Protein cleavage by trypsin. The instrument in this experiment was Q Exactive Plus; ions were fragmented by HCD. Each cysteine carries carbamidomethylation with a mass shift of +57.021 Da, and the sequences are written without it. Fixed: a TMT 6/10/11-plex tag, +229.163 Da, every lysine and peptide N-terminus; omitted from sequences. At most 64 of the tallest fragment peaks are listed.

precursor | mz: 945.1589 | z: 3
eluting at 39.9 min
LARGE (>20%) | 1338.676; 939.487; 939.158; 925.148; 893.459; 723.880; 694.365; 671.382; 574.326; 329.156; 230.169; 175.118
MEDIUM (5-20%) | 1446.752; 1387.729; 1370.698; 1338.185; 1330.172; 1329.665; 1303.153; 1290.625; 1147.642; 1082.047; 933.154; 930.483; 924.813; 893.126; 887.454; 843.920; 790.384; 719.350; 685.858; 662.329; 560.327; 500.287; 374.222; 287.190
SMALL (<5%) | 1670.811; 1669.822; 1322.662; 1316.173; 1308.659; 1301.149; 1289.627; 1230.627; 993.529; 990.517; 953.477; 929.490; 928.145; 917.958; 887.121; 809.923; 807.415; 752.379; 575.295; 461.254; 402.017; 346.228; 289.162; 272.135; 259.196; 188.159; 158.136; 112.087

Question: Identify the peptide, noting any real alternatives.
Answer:
1) GSSGGSGAKPSDTASEATRPATLNR [99%]

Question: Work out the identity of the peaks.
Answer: y1 +R 175.118 | y2 +N 289.162 | y5 +ATL 574.326 | y6 +P 671.382 | y9++ +ATR 500.287 | y13 1387.729 | y13++ 694.365 | y16++ +PSD 843.920 | y23++ 1230.627 | b1 +G 287.190 | b2 +S 374.222 | b3 +S 461.254 | b5 +GG 575.295 | b6 +S 662.329 | b7 +G 719.350 | b8 +A 790.384 | b9 +K 1147.642 | b12 +PSD 1446.752 | b12++ 723.880 | b14++ +TA 809.923 | b16++ +SE 917.958 | b17++ +A 953.477 | b19++ +TR 1082.047 | b24++ 1330.172 | y2-NH3 272.135 | y13-NH3 1370.698 | y13-NH3++ 685.858 | a1 259.196 | a2 346.228 | parent-H2O+++ 939.158 | parent-NH3+++ 939.487 | immonium R-NH3 112.087 | tag ion 230.169

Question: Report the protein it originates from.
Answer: Eukaryotic translation initiation factor 4 gamma 1 (Eif4g1, Q6NZJ6), residues 1100 to 1124.

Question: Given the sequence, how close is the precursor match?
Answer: The m/z calculates to 945.1650, so the error is -6.4 ppm.

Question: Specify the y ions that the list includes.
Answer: y1, y2, y5, y6, y9, y13, y16 and y23.

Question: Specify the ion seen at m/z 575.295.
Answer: Ion: b5. m/z: 575.295. Corresponds to the first 5 residues (GSSGG), charge 1+.